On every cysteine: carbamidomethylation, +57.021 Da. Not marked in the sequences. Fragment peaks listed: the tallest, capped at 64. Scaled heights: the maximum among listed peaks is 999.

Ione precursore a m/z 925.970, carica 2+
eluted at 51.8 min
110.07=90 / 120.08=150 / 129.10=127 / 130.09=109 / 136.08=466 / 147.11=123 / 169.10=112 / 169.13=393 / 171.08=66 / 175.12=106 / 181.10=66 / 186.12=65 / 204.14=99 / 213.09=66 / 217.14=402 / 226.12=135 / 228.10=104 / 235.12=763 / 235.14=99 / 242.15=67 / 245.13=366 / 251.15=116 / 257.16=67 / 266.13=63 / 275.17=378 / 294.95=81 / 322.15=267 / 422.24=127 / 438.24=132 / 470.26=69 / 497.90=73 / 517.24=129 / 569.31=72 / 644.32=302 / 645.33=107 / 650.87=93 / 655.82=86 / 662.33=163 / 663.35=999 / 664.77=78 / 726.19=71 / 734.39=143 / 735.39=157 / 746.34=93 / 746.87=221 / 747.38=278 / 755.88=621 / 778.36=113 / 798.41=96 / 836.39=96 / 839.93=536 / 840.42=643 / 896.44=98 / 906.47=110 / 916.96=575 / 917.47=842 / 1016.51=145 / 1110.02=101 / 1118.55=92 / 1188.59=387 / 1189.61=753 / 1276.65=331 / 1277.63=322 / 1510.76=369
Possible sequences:
#1 ATPAPHSPWTAAPQYQK (confidence 99%)
PTMs: none
Formula: C85H123N23O24
Protein match: N-acetylglucosamine-6-sulfatase (GNS, P15586)
Protein's organism: Homo sapiens
Neutral mass: 1849.925 Da
Fragment matches:
mz,ion
147.11,y1
275.17,y2
663.35,y5
734.39,y6
906.47,y8
1189.61,y10
1276.65,y11
1510.76,y13
755.88,y13^2
839.93,y15^2
438.24,b5
662.33,b7
1188.59,b12
129.10,y1-18
130.09,y1-17
257.16,y2-18
746.87,y13-18^2
644.32,b7-18
242.15,a3
916.96,precursor-18^2
917.47,precursor-17^2
169.10,internal-PA
226.12,internal-PQ
235.12,internal-PH
322.15,internal-PHS
517.24,internal-PQYQ
110.07,Imm-H
136.08,Imm-Y
747.38,y13-18^2 isotope
840.42,y15^2 isotope

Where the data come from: Sample: Homo sapiens. Fragment ions were generated by HCD.